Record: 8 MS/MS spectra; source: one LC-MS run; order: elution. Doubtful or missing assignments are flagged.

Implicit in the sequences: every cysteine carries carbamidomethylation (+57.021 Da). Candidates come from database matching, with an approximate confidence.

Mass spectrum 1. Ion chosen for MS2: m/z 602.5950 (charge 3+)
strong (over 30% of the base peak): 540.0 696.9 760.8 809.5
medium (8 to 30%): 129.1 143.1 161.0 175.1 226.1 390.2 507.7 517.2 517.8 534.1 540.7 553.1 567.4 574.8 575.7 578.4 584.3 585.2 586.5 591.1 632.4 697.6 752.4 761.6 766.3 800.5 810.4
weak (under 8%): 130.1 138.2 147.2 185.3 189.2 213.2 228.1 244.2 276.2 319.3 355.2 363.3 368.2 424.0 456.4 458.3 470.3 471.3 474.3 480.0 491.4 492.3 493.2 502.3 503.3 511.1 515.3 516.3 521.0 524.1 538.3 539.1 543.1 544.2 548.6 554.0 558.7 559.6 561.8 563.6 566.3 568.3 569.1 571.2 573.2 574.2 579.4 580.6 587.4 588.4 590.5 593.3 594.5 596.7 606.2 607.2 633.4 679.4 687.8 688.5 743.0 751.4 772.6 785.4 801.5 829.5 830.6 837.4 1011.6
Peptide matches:
#1 STPKEDDSSASTSQSTR with a sodium ion in place of a proton (+21.982 Da) (unlocalised)	fairly confident
What each peak is: y1 (175.1), y2 (276.2), y3 (363.3), y4 (491.4), y5 (578.4), y6 (679.4), y7 (766.3), y8 (837.4), y10 (1011.6), y11^2 (574.8), y12^2 (632.4), y13^2 (696.9), y14^2 (760.8), y14^3 (507.7), y15^2 (809.5), y15^3 (540.0), b2 (189.2), b5 (543.1), y15-H2O^2 (800.5), a2 (161.0), y5 13C (579.4)

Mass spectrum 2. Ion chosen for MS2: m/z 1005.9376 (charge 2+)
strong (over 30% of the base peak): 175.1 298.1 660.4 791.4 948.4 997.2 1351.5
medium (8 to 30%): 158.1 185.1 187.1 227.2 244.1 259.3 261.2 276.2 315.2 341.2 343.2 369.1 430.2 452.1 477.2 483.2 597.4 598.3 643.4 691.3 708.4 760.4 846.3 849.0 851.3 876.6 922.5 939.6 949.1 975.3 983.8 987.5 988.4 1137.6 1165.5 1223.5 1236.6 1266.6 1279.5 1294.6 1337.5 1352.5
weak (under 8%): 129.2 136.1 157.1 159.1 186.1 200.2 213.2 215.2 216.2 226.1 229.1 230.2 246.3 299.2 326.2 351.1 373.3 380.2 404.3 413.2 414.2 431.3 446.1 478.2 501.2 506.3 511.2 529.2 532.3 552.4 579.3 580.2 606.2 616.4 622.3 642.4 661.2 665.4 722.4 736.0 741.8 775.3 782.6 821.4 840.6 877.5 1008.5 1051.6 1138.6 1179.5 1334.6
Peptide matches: no confident match

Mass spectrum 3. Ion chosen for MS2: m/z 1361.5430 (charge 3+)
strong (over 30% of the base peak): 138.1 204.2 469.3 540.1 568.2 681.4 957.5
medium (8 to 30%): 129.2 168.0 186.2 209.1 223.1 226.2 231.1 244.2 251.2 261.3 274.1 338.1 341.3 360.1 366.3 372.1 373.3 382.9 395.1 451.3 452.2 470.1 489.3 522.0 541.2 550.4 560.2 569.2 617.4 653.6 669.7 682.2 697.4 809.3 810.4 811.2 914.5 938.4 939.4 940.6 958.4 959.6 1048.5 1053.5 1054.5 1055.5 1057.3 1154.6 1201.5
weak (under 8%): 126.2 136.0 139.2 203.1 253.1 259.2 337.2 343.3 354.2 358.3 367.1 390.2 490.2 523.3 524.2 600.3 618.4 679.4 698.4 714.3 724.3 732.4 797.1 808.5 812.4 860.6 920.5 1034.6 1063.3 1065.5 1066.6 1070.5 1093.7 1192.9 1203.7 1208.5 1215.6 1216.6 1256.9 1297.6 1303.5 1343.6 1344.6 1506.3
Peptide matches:
#1 DDEAHLQEDQGEEECFHDCSASFEEEPGADKVENK selected as M+2	fairly confident
Modifications: only the fixed ones | Calculated mass: 4079.6181 Da | Matched intensity: 42%
What each peak is: y2 (261.3), y3 (390.2), y4 (489.3), y5 (617.4), y6 (732.4), y8 (860.6), y9 (957.5), y11 (1215.6), y12 (1344.6), y27^3 (1048.5), b2 (231.1), b3 (360.1), b5 (568.2), b6 (681.4), b6^2 (341.3), b7 (809.3), b8 (938.4), b9 (1053.5), b20^2 (1216.6), y1-H2O (129.2), y2-NH3 (244.2), y3-H2O (372.1), y5-NH3 (600.3), a2 (203.1), y4 13C (490.2), b5 13C (569.2), y5 13C (618.4), b6 13C (682.2), b8 13C (939.4), y9 13C (958.4), b9 13C (1054.5)

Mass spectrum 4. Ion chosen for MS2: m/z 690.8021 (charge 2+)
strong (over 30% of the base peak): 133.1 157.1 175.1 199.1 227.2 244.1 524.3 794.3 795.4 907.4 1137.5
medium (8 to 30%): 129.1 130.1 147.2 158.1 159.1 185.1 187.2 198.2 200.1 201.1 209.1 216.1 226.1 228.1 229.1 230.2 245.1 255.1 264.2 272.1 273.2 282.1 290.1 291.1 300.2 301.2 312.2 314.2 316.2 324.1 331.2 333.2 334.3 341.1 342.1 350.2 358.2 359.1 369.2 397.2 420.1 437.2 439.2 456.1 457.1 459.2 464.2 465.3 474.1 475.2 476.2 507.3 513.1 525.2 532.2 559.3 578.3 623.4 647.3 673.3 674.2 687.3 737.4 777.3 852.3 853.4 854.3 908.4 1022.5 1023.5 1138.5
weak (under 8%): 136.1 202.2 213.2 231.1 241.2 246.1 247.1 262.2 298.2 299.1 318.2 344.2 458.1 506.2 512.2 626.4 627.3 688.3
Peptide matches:
#1 DQDDIGNVSFDR	confident
Modifications: none | Calculated mass: 1379.5953 Da | Matched intensity: 46%
What each peak is: y1 (175.1), y2 (290.1), y3 (437.2), y4 (524.3), y5 (623.4), y6 (737.4), y6^2 (369.2), y7 (794.3), y8 (907.4), y9 (1022.5), y10 (1137.5), b2 (244.1), b3 (359.1), b4 (474.1), y1-H2O (157.1), y2-H2O (272.1), y2-NH3 (273.2), y4-H2O (506.2), y7-NH3 (777.3), b2-H2O (226.1), b3-H2O (341.1), b3-NH3 (342.1), b4-H2O (456.1), b4-NH3 (457.1), b6-H2O (626.4), b6-NH3 (627.3), a2 (216.1), a3 (331.2), a5 (559.3), b4-NH3 13C (458.1), y4 13C (525.2), y7 13C (795.4), y8 13C (908.4), y9 13C (1023.5), y10 13C (1138.5)

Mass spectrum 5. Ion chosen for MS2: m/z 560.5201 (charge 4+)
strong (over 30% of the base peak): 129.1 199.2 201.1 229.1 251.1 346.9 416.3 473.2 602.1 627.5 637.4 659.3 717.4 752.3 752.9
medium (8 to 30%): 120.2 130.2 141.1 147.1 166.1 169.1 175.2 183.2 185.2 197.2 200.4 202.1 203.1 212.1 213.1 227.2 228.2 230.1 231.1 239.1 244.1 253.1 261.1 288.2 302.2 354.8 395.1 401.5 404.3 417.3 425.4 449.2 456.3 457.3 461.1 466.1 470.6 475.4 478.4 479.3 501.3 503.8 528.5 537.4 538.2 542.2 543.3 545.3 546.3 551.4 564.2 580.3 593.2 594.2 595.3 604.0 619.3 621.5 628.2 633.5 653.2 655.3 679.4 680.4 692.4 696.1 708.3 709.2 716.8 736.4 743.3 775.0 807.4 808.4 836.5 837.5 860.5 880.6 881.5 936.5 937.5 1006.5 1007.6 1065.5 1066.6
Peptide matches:
#1 DLIHTGVAN[Deamidated]DHEEDFELRK	fairly confident
Modifications: deamidation on N9 | Calculated mass: 2238.0553 Da | Matched intensity: 33%
What each peak is: y1 (147.1), y3 (416.3), y4 (545.3), y5 (692.4), y5^2 (346.9), y7 (936.5), y8 (1065.5), y9^2 (602.1), y10^2 (659.3), y12^2 (752.3), b2 (229.1), b4 (479.3), b5 (580.3), b6 (637.4), b7 (736.4), y1-H2O (129.1), b6-H2O (619.3), a2 (201.1), b8^2 or y6^2 (404.3), y11^2 or b13^2 (716.8), y6 or b8 (807.4), immonium F (120.2), y8 13C (1066.6)

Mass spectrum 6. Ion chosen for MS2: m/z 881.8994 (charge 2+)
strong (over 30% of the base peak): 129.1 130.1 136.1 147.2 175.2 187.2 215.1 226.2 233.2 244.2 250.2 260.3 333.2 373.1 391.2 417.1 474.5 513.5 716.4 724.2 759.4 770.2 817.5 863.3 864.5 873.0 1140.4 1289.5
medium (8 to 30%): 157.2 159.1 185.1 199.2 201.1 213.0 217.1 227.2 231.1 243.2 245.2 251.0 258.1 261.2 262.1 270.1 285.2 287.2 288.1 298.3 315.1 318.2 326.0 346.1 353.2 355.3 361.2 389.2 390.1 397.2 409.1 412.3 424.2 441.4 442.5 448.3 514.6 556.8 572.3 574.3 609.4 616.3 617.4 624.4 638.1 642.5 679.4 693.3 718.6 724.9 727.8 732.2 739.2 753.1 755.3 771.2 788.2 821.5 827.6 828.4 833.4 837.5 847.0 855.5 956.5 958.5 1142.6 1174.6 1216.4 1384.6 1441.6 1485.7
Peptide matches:
#1 NYTDEAIETDDLTIK and a sodium ion in place of a proton (+21.982 Da), position not fixed by the fragments	fairly confident
What each peak is: y1 (147.2), y2 (260.3), y4 (474.5), y7 (827.6), y8 (956.5), y10 (1140.4), y13 (1485.7), b10 (1174.6), b11 (1289.5), y1-H2O (129.1), y2-NH3 (243.2), y5-NH3 (572.3), a2 (250.2), y3 or b3-H2O (361.2), y12 or b12-H2O (1384.6), parent-H2O^2 (873.0), immonium Y (136.1)

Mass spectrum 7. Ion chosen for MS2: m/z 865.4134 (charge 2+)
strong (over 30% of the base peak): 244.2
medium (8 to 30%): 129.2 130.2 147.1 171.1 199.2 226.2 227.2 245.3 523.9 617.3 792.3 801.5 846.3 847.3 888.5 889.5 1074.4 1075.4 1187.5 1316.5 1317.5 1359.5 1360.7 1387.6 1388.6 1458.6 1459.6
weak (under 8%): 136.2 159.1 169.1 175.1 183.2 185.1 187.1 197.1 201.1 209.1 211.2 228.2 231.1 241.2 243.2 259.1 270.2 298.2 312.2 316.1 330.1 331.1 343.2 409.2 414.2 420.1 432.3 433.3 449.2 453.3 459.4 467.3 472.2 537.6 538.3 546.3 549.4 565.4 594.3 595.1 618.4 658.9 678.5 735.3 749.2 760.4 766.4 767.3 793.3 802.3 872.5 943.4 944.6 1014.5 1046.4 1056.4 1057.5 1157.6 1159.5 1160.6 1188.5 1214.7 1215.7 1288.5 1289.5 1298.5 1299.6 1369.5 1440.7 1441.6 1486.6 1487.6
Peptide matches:
#1 EGEEAGPGDPLLEAVPK with a sodium ion in place of a proton (+21.982 Da) (unlocalised)	fairly confident
What each peak is: y1 (147.1), y2 (244.2), y3 (343.2), y4 (414.2), b2 (187.1), b3 (316.1), b4 (467.3), b5 (538.3), b8 (749.2), b11 (1074.4), b12 (1187.5), b13 (1316.5), b14 (1387.6), b15 (1486.6), y1-H2O (129.2), y2-H2O (226.2), b2-H2O (169.1), b3-H2O (298.2), b4-H2O (449.2), b9-H2O (846.3), b10-H2O (943.4), b11-H2O (1056.4), b13-H2O (1298.5), b14-H2O (1369.5), a2 (159.1), a11 (1046.4), a12 (1159.5), a15 (1458.6), b9-H2O 13C (847.3), b10-H2O 13C (944.6), b11-H2O 13C (1057.5), b11 13C (1075.4), b12 13C (1188.5), b13-H2O 13C (1299.6), b13 13C (1317.5), b14 13C (1388.6), b15 13C (1487.6)

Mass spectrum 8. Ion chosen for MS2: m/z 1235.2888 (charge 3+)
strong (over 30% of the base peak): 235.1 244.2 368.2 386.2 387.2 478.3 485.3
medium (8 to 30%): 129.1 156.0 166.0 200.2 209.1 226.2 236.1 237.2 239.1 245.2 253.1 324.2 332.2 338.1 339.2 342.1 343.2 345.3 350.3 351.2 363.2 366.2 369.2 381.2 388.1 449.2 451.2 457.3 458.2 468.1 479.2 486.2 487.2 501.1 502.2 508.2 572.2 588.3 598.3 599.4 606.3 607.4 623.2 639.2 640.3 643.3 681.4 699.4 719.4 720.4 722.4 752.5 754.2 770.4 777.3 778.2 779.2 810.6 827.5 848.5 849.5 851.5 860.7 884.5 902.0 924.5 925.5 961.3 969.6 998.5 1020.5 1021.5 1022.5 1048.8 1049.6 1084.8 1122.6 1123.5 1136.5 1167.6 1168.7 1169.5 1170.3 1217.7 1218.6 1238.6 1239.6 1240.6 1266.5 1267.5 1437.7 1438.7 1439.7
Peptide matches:
#1 FTHVLTAGGIGPTHDDVTFEAVAQAFGDELKPHPK selected as M+1	confident
Modifications: none | Calculated mass: 3701.8478 Da | Matched intensity: 41%
What each peak is: y2 (244.2), y3 (381.2), y4 (478.3), y5 (606.3), y6 (719.4), y7 (848.5), y9 (1020.5), y10 (1167.6), y11 (1238.6), y13 (1437.7), y27^2 (1438.7), b3 (386.2), b4 (485.3), b5 (598.3), b6 (699.4), b6^2 (350.3), b7 (770.4), b8 (827.5), b9 (884.5), b16^2 (810.6), y2-H2O (226.2), y3-H2O (363.2), y5-H2O (588.3), b3-H2O (368.2), b6-H2O (681.4), a4 (457.3), b3-H2O 13C (369.2), b3 13C (387.2), y9 13C (1021.5)

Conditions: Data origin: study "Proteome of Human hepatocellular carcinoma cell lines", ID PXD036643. Taxon: Homo sapiens. Proteomic profiling of nine commonly used hepatocellular carcinoma cell lines, with each cell line's digest fractionated by high-pH reversed-phase chromatography into six fractions and analysed by data-dependent LC-MS/MS. The aim is a proteome overview of the cell lines and a spectral library for DIA quantification. The runs here are the six fractions of one replicate of the HCCLM3 cell line. Conditions of this sample: run type: fraction series; strain: HCCLM3; material: cultured cells; health: hepatocellular carcinoma; medium: DMEM with 10% fetal bovine serum; extract: whole-cell lysate tryptic peptides, high-pH reversed-phase fractionated; fraction: 1. Proteins were proteolysed with trypsin. Acquisition: HCD on Q Exactive HF. Fragment tolerance: 0.5 m/z.